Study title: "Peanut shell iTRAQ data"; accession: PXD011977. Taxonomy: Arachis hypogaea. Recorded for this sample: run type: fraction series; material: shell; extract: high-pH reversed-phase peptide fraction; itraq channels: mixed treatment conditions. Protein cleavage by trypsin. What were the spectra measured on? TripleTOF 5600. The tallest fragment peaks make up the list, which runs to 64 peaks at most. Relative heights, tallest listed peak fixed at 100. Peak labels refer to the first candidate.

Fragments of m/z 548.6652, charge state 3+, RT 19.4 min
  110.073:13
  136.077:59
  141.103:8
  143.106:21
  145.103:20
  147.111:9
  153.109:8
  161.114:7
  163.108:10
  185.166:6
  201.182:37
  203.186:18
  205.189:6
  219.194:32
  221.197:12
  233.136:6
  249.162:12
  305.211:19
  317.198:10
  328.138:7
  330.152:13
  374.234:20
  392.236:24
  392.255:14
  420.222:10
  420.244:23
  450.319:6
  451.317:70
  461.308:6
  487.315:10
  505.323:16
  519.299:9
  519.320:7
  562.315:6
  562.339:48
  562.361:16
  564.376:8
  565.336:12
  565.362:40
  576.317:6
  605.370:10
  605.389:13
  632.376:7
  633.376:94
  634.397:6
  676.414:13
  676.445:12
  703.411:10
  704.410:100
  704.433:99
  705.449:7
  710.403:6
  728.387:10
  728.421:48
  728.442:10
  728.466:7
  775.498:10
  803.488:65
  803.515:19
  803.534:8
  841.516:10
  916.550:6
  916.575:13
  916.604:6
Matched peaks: 451.317 = y1 +K(+304.21); 565.362 = y2 +N; 728.421 = y3 +Y; 841.516 = y4 +I; 505.323 = b2 +(+304.21)-SL; 562.361 = b3 +G; 633.376 = b4 +A; 704.433 = b5 +A; 803.488 = b6 +V; 916.575 = b7 +I; 487.315 = b2-H2O; 605.389 = a4; 775.498 = a6; 136.077 = immonium Y; 305.211 = intact tag
Top candidate: (+304.21)-SLGAAVIYNK(+304.21)
Match probability: 0.99
Next best: none
Molecular formula: C61[13C]14H126N18[15N]2O20 | Error: -7.9 ppm | Explained intensity: 46% | Bonds covered: 8 of 9 | Measured neutral mass: 1642.974 Da